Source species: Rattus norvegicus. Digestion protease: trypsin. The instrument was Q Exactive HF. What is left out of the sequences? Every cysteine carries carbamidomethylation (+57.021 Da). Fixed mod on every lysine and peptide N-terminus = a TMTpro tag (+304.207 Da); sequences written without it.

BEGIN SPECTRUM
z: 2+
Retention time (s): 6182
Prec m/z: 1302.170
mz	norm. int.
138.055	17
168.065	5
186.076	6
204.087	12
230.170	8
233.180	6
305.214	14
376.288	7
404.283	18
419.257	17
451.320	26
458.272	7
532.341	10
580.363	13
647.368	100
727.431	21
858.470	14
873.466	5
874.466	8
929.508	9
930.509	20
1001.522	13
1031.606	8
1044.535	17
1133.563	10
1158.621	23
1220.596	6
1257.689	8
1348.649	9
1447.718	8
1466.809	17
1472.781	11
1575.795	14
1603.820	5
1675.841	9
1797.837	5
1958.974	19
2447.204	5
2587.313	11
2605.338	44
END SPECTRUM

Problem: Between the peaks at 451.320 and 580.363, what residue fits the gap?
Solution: With a residue mass of 129.043, glutamate (E) matches the gap of 129.043.

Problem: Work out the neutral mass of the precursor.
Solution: Computed: 2602.325 Da. Method: (m/z − 1.00728) × 2.

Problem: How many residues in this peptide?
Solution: Length: 17 residues.

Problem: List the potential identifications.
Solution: NLDPEQMSQVLDAMFEK
Confidence: 99%

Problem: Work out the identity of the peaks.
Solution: 305.21 whole tag, 419.26 b1, 451.32 y1, 532.34 b2, 580.36 y2, 647.37 b3, 727.43 y3, 858.47 y4, 873.47 b5, 929.51 y5, 1001.52 b6, 1044.54 y6